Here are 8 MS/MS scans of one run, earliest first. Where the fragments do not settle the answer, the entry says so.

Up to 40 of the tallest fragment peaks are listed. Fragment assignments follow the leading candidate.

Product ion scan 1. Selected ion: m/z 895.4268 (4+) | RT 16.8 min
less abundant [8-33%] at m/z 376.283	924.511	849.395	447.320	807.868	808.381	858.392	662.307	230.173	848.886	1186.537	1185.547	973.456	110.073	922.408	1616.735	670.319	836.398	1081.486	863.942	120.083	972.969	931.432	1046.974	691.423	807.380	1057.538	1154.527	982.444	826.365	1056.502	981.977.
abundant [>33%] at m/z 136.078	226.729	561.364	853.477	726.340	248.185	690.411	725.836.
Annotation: {"376.28": "y1 +K(tmt)", "447.32": "y2 +A", "561.36": "y3 +N", "690.41": "y4 +E", "853.48": "y5 +Y", "924.51": "y6 +A", "1056.50": "b8", "1185.55": "b9 +E", "725.84": "b11++ +HQ", "807.38": "b12++ +Y", "931.43": "b14++ +TF", "848.89": "b13-H2O++", "973.46": "b15-NH3++", "110.07": "immonium H", "120.08": "immonium F", "136.08": "immonium Y", "230.17": "tag ion", "691.42": "y4 isotope", "726.34": "b11++ isotope", "849.40": "b13-H2O++ isotope", "1186.54": "b9 isotope"}
Likeliest peptide: (tmt)-QEN(-nh3)SEGAQEHQYTFTQSEQGYAYENAK(tmt) [15%]; else (tmt)-QENSEGAQ(-nh3)EHQYTFTQSEQGYAYENAK(tmt) [10%]; else (tmt)-Q(-nh3)ENSEGAQEHQYTFTQSEQGYAYENAK(tmt) [5%]; else something unlisted [70%]
Positional isomers that this scan does not fully resolve.

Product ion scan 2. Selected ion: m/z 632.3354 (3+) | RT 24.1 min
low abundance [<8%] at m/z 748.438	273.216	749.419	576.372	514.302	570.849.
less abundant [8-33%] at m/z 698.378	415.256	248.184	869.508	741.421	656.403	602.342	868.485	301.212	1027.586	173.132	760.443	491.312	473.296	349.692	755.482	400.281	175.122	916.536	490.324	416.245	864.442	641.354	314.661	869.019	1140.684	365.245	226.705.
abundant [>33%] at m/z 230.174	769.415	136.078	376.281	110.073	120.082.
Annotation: {"376.28": "y1 +K(tmt)", "491.31": "y2 +D", "602.34": "y3 +E(-h2o)", "749.42": "y4 +F", "864.44": "y5 +D", "415.26": "b2 +(tmt)-GQ", "641.35": "b4 +PE", "698.38": "b5 +G", "769.42": "b6 +A", "868.49": "b7 +V", "473.30": "y2-H2O", "741.42": "a6", "120.08": "immonium F", "136.08": "immonium Y", "230.17": "tag ion"}
Likeliest peptide: (tmt)-GQPEGAVYDFE(-h2o)DK(tmt) [65%]; else (tmt)-GQPEGAVYDFED(-h2o)K(tmt) [20%]; else something unlisted [15%]
Positional isomers that this scan does not fully resolve.

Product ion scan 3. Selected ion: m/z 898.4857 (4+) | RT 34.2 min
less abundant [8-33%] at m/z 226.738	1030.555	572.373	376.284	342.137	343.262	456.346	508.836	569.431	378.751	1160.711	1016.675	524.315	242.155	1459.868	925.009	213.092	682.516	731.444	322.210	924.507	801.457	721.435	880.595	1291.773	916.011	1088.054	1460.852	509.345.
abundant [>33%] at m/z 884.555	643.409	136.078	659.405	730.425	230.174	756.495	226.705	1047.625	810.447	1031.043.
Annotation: {"376.28": "y1 +K(tmt)", "659.41": "y4 +PGE", "1016.68": "y5 +K(tmt)", "508.84": "y5++", "1291.77": "y7 +GW(diox)", "1459.87": "y9 +PA", "730.43": "y9++", "810.45": "y10++ +C(cam)", "924.51": "y12++ +EV", "1030.56": "y14++ +PD", "572.37": "b3 +(tmt)-TLQ", "643.41": "b4 +A", "756.50": "b5 +L", "884.56": "b6 +Q", "1047.63": "b7 +Y", "1160.71": "b8 +I", "721.44": "y9-H2O++", "801.46": "y10-H2O++", "916.01": "y12-NH3++", "213.09": "internal PD", "242.16": "internal LQ", "342.14": "internal PDE", "136.08": "immonium Y", "230.17": "tag ion", "509.35": "y5++ isotope", "925.01": "y12++ isotope", "1031.04": "y14++ isotope", "1460.85": "y9 isotope"}
Likeliest peptide: (tmt)-TLQALQYIQENPDEVC(cam)PAGW(diox)K(tmt)PGEK(tmt) [85%]; else something unlisted [15%]
Modified residues: a TMT 6/10/11-plex tag on the N-terminus, carbamidomethylation on C16, dioxidation on W20, a TMT 6/10/11-plex tag on K21 and a TMT 6/10/11-plex tag on K25
Mass error: +12.3 ppm
Backbone bonds with an ion: 14 of 24
Organism: Arabidopsis thaliana

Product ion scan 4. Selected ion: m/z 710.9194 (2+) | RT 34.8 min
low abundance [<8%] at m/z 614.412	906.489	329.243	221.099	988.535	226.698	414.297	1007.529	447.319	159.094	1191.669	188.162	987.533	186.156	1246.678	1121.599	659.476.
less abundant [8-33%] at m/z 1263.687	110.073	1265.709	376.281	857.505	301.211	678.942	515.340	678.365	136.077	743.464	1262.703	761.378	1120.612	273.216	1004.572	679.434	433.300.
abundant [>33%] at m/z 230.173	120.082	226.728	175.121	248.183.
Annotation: {"175.12": "y1 +R", "678.37": "y5", "906.49": "y7 +VE", "1007.53": "y8 +T", "1120.61": "y9 +L", "301.21": "b1 +(tmt)-A", "414.30": "b2 +L", "515.34": "b3 +T", "614.41": "b4 +V", "743.46": "b5 +E", "857.51": "b6 +N", "1004.57": "b7 +F", "273.22": "a1", "120.08": "immonium F", "230.17": "tag ion", "1121.60": "y9 isotope"}
Likeliest peptide: (tmt)-ALTVENFLER [99%]
Modified residues: a TMT 6/10/11-plex tag on the N-terminus
Mass error: +22.3 ppm
Backbone bonds with an ion: 8 of 9

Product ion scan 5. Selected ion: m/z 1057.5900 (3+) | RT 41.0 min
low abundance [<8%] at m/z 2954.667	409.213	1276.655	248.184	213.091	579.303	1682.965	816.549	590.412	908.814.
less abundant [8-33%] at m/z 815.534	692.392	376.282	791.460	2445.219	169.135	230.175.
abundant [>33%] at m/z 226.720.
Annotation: {"376.28": "y1 +K(tmt)", "590.41": "y3 +TI", "815.53": "y5 +PQ", "1682.97": "y14", "579.30": "b3 +(tmt)-SDF", "692.39": "b4 +I", "791.46": "b5 +V", "1276.66": "b9", "409.21": "internal PDPV", "230.18": "tag ion", "816.55": "y5 isotope"}
Likeliest peptide: (tmt)-SDFIVNENQPLPDPVLASSTPQTIK(tmt) via the M+2 peak [65%]; else (tmt)-SDFIVNEN(deam)QPLPDPVLASSTPQTIK(tmt) via the M+1 peak [10%]; else (tmt)-SDFIVN(deam)ENQPLPDPVLASSTPQTIK(tmt) via the M+1 peak [10%]; else something unlisted [15%]
Either deamidation, or the instrument picked a heavier isotope.

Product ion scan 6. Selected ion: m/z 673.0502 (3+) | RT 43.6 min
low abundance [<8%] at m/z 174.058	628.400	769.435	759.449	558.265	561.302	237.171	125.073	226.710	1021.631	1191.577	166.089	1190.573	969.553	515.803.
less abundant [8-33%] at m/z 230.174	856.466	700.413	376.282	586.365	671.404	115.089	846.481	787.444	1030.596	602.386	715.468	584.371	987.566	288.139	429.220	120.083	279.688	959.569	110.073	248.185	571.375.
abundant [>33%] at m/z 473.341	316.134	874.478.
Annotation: {"376.28": "y1 +K(tmt)", "473.34": "y2 +P", "237.17": "y2++", "602.39": "y3 +E", "715.47": "y4 +I", "1030.60": "y6 +PW(diox)", "515.80": "y6++", "586.37": "b3 +(tmt)-GWL", "700.41": "b4 +N", "787.44": "b5 +S", "874.48": "b6 +S", "987.57": "b7 +L", "584.37": "y3-H2O", "769.44": "b5-H2O", "856.47": "b6-H2O", "969.55": "b7-H2O", "759.45": "a5", "846.48": "a6", "959.57": "a7", "288.14": "internal PW(diox)-CO", "316.13": "internal PW(diox)", "429.22": "internal LPW(diox)", "558.27": "internal PW(diox)IE", "230.17": "tag ion"}
Likeliest peptide: (tmt)-GWLNSSLPW(diox)IEPK(tmt) [90%]
Modified residues: a TMT 6/10/11-plex tag on the N-terminus, dioxidation on W9 and a TMT 6/10/11-plex tag on K13
Mass error: +10.0 ppm
Backbone bonds with an ion: 9 of 12

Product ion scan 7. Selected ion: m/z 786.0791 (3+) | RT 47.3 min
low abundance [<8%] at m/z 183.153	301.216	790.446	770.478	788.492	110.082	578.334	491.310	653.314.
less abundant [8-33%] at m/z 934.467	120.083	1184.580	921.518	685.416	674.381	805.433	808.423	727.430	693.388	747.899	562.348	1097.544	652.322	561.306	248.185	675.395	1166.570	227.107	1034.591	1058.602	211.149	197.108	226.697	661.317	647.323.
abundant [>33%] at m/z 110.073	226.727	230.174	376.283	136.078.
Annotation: {"376.28": "y1 +K(tmt)", "491.31": "y2 +D", "562.35": "y3 +A", "693.39": "y4 +M", "808.42": "y5 +D", "921.52": "y6 +L", "1034.59": "y7 +L", "561.31": "b3 +(tmt)-MAE", "674.38": "b4 +L", "805.43": "b5 +M", "934.47": "b6 +E", "1097.54": "b7 +Y", "1184.58": "b8 +S", "661.32": "b9++ +H", "675.40": "y4-H2O", "1166.57": "b8-H2O", "652.32": "b9-H2O++", "110.07": "immonium H", "136.08": "immonium Y", "230.17": "tag ion"}
Likeliest peptide: (tmt)-MAELMEYSHLLDMADK(tmt) via the M+1 peak [99%]
Modified residues: a TMT 6/10/11-plex tag on the N-terminus and a TMT 6/10/11-plex tag on K16
Backbone bonds with an ion: 13 of 15
Organism: Arabidopsis thaliana

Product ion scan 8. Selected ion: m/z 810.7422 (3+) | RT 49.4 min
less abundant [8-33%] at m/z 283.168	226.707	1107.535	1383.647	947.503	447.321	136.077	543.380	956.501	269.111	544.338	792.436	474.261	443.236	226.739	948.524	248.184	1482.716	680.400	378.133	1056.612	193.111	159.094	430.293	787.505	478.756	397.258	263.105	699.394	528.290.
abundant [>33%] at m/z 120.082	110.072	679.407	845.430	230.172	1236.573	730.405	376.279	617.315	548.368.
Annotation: {"376.28": "y1 +K(tmt)", "447.32": "y2 +A", "548.37": "y3 +T", "679.41": "y4 +M", "947.50": "y6 +HM", "474.26": "y6++", "617.32": "b5", "730.41": "b6 +I", "845.43": "b7 +D", "1107.54": "b9 +FD", "1236.57": "b10 +E", "1383.65": "b11 +F", "1482.72": "b12 +V", "430.29": "y2-NH3", "792.44": "y5-H2O", "263.11": "internal DF", "269.11": "internal HM", "378.13": "internal DFD", "110.07": "immonium H", "120.08": "immonium F", "230.17": "tag ion", "680.40": "y4 isotope"}
Likeliest peptide: (tmt)-DGSGAIDFDEFVHMMTAK(tmt) via the M+1 peak [99%]
Modified residues: a TMT 6/10/11-plex tag on the N-terminus and a TMT 6/10/11-plex tag on K18
Backbone bonds with an ion: 11 of 17

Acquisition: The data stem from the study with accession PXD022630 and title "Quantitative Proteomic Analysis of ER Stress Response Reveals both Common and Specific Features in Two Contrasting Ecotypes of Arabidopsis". Sample organism: Arabidopsis thaliana. Experimental condition: material: whole seedlings. Protein digestion was performed with trypsin. Acquisition details: instrument Q Exactive, fragmentation HCD.